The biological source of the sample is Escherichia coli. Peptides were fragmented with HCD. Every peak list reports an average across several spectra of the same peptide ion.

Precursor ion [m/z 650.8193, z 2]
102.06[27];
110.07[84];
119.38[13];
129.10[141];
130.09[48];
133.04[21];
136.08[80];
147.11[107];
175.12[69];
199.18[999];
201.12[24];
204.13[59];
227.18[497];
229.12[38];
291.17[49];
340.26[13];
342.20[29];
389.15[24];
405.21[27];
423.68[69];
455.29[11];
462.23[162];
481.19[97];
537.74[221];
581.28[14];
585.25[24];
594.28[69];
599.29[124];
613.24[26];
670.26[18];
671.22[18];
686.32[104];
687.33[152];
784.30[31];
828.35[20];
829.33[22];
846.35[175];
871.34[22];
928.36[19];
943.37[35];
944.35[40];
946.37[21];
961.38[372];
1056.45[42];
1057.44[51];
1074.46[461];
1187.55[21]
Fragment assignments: 110.07 = Imm-H, 129.10 = y1-H2O+, 130.09 = y1-NH3+, 133.04 = Imm-C(cam), 147.11 = y1+, 199.18 = a2+, 201.12 = int ID-CO, 204.13 = y2+, 227.18 = b2+, 229.12 = int ID, 291.17 = y3+, 340.26 = b3+, 342.20 = int IID, 389.15 = int IDC[Carbamidomethyl], 405.21 = y4+, 423.68 = y8++, 455.29 = b4+, 462.23 = y5+, 481.19 = y9++, 537.74 = y10++, 581.28 = y6-H2O+, 594.28 = y11++, 599.29 = y6+, 686.32 = y7+, 828.35 = y8-H2O+, 829.33 = y8-NH3+, 846.35 = y8+, 943.37 = y9-H2O+, 944.35 = y9-NH3+, 961.38 = y9+, 1056.45 = y10-H2O+, 1057.44 = y10-NH3+, 1074.46 = y10+, 1187.55 = y11+
Candidates:
1) LIIDC[Carbamidomethyl]SHGNSGK	0.99
Formula: C53H89N17O19S
Calculated mass: 1299.6241 Da
Explained intensity: 89%
Bonds covered: 11 of 11
Order not shown by the fragments: none